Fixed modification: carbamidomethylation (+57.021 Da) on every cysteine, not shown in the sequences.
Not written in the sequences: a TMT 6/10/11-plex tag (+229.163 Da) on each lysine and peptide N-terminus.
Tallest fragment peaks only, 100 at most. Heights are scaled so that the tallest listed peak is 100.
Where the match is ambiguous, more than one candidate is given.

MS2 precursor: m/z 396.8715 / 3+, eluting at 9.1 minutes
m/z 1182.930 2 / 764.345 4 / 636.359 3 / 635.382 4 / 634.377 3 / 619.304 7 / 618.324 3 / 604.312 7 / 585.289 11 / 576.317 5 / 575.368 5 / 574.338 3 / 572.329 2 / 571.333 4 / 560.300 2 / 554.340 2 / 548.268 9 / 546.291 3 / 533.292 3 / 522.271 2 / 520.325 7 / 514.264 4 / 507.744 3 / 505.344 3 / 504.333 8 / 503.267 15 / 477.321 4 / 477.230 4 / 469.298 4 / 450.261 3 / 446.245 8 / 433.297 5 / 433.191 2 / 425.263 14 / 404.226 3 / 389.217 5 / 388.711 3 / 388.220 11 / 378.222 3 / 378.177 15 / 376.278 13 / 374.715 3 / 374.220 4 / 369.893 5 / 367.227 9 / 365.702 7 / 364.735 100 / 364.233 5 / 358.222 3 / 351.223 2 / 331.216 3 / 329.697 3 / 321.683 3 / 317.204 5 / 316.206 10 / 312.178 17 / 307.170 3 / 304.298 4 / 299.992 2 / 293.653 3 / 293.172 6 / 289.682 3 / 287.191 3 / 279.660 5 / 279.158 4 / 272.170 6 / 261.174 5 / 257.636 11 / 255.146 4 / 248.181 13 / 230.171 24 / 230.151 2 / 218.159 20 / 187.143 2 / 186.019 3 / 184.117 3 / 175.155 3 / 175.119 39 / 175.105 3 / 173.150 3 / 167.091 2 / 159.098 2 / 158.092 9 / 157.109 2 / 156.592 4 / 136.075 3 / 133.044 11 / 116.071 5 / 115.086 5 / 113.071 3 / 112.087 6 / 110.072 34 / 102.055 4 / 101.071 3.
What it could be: {"SEGTCLHR": "moderate", "SEGTCIHR": "very low"}
The I/L forms fit the peaks equally well.
Observed mass: 1187.593 Da
Ion assignments (best match):
  175.119 y1
  312.178 y2
  156.592 y2^2
  425.263 y3
  585.289 y4
  317.204 b1
  446.245 b2
  503.267 b3
  604.312 b4
  764.345 b5
  507.744 b7^2
  157.109 y1-18
  158.092 y1-17
  576.317 a4
  102.055 imm(E)
  110.072 imm(H)
  112.087 imm(R-17)
  133.044 imm(C(cam))
  230.171 tag ion

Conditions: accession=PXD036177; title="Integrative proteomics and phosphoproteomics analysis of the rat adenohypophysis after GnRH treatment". The biological source of the sample is Rattus norvegicus. The sample: material: adenohypophysis; multiplexed conditions: negative control and GnRH (gonadorelin) treated. The peptides result from digestion with trypsin. Fragmentation: HCD; instrument: Q Exactive HF.